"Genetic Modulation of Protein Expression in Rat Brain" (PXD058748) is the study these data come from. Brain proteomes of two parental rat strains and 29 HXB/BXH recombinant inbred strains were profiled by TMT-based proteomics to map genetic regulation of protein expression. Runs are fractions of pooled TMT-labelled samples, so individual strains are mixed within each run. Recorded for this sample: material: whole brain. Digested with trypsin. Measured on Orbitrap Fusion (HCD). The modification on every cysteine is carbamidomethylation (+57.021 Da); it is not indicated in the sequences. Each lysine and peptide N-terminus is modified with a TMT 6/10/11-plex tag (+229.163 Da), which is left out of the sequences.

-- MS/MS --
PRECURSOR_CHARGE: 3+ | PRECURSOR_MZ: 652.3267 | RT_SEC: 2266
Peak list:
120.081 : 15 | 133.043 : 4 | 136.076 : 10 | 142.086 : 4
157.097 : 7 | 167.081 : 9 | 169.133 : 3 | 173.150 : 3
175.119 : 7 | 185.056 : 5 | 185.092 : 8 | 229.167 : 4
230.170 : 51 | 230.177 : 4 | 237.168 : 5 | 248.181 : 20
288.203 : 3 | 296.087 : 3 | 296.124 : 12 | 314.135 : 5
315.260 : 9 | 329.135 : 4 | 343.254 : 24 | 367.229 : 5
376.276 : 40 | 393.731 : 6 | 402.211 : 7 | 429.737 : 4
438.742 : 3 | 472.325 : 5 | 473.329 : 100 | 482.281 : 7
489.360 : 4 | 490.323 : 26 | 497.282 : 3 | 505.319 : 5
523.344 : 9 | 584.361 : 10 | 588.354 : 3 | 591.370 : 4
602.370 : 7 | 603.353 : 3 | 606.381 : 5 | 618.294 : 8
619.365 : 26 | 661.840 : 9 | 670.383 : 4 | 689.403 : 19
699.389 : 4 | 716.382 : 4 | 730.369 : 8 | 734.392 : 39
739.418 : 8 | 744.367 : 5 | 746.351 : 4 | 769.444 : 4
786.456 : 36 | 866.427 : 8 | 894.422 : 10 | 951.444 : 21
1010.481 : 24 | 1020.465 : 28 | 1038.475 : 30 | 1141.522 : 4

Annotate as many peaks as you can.
376.276 y1 +K; 473.329 y2 +P; 237.168 y2^2; 602.370 y3 +E; 689.403 y4 +S; 786.456 y5 +P; 393.731 y5^2; 343.254 b1 +I; 490.323 b2 +F; 619.365 b3 +E; 734.392 b4 +D; 894.422 b5 +C; 951.444 b6 +G; 1038.475 b7 +S; 584.361 y3-H2O; 716.382 b4-H2O; 1020.465 b7-H2O; 315.260 a1; 591.370 a3; 866.427 a5; 1010.481 a7; 157.097 internal PS-CO; 167.081 internal PS-H2O; 185.092 internal PS; 296.124 internal PSE-H2O; 314.135 internal PSE; 120.081 imm F; 133.043 imm C(cam); 230.170 cleaved tag

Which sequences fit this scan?
IFEDCGSMPSEPK
Assignment confidence: 99%

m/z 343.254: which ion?
m/z 343.254 is due to b1, that is, the first residue (I), charge 1+.

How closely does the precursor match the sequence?
The calculated m/z equals 652.3267; accordingly, the error equals 0.0 ppm.